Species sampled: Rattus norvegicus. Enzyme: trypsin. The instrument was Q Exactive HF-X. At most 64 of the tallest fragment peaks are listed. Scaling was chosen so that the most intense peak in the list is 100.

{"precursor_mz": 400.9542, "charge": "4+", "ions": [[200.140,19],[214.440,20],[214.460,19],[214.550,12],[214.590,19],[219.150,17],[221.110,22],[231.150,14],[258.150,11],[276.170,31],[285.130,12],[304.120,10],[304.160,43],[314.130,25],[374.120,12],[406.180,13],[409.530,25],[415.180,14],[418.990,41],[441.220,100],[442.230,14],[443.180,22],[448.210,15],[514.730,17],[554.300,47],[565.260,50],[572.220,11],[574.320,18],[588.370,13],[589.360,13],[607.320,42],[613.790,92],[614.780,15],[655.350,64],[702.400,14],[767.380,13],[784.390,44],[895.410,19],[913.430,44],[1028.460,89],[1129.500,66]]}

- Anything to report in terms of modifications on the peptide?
  Nope.

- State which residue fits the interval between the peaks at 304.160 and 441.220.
  gap=137.060; residue=histidine (H); residue mass=137.059

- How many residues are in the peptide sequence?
  Residue count: 13.

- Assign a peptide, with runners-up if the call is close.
  VFKPTDEETIHER - 99%

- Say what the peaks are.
  219.15 is a2; 221.11 is y3^2; 276.17 is internal FK; 304.16 is y2; 374.12 is internal DEE; 409.53 is y10^3; 441.22 is y3; 442.23 is internal KPTD; 448.21 is y7-H2O^2; 514.73 is y8^2; 554.30 is y4; 565.26 is y9^2; 572.22 is internal PTDEE; 613.79 is y10^2; 655.35 is y5; 767.38 is y6-NH3; 784.39 is y6; 895.41 is y7-H2O; 913.43 is y7; 1028.46 is y8; 1129.50 is y9

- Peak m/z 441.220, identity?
  You are looking at y3 at m/z 441.220, which corresponds to the last 3 residues (HER), charge 1+.

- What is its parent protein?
  Interferon-gamma-inducible GTPase Ifgga2 protein (LOC134483037, J7PDL5), residues 350 to 362 (not unique: other genes encoding it, 2).

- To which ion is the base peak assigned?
  m/z 441.220 corresponds to y3, i.e. the last 3 residues (HER), charge 1+.

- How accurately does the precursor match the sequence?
  Computed m/z 400.9546, giving -1.0 ppm error.